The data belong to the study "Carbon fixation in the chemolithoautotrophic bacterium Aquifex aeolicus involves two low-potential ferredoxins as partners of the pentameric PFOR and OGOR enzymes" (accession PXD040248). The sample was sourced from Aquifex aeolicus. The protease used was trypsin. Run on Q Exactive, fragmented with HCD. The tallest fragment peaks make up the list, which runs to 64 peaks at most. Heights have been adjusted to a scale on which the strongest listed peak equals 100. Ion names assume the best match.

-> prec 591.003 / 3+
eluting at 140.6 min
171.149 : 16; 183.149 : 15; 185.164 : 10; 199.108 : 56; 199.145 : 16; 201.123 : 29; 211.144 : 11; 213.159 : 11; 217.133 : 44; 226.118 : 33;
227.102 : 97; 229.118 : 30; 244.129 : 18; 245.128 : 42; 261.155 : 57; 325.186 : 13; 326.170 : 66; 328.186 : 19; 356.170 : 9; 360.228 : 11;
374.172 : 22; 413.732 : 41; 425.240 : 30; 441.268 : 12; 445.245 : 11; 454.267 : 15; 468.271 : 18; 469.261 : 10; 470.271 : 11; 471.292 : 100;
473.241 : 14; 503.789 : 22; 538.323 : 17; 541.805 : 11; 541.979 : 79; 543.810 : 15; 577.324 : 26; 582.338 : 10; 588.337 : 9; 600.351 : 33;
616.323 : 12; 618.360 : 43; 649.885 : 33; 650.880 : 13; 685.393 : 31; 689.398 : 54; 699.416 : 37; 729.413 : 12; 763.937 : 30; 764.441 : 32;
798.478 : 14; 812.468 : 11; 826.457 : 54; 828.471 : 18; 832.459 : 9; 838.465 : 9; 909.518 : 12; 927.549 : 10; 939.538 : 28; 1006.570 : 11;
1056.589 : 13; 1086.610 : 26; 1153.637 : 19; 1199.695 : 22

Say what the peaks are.
261.16 (y2); 471.29 (y4); 618.36 (y5); 689.40 (y6); 826.46 (y7); 413.73 (y7²⁺); 939.54 (y8); 470.27 (y8²⁺); 1086.61 (y9); 543.81 (y9²⁺); 1199.70 (y10); 600.35 (y10²⁺); 649.89 (y11²⁺); 699.42 (y12²⁺); 763.94 (y13²⁺); 812.47 (y14²⁺); 541.98 (y14³⁺); 245.13 (b2); 374.17 (b3); 473.24 (b4); 685.39 (b6); 832.46 (b7); 541.81 (b9²⁺); 1153.64 (b10); 577.32 (b10²⁺); 244.13 (y2-NH3); 454.27 (y4-NH3); 217.13 (a2); 445.25 (a4); 171.15 (VV-CO internal); 183.15 (PL-CO internal); 185.16 (VL-CO internal); 199.11 (PE-CO internal); 199.15 (VV internal); 201.12 (EV-CO internal); 211.14 (PL internal); 213.16 (VL internal); 227.10 (PE internal); 229.12 (EV internal); 325.19 (PLN internal); 326.17 (PEV internal); 328.19 (EVV internal); 356.17 (HAF internal); 360.23 (VLF internal); 425.24 (PEVV internal); 441.27 (EVVL internal); 538.32 (PEVVL internal); 764.44 (y13²⁺ 13C)

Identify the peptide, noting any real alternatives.
FPEVVLFLHAFPLNK
Confidence: 0.99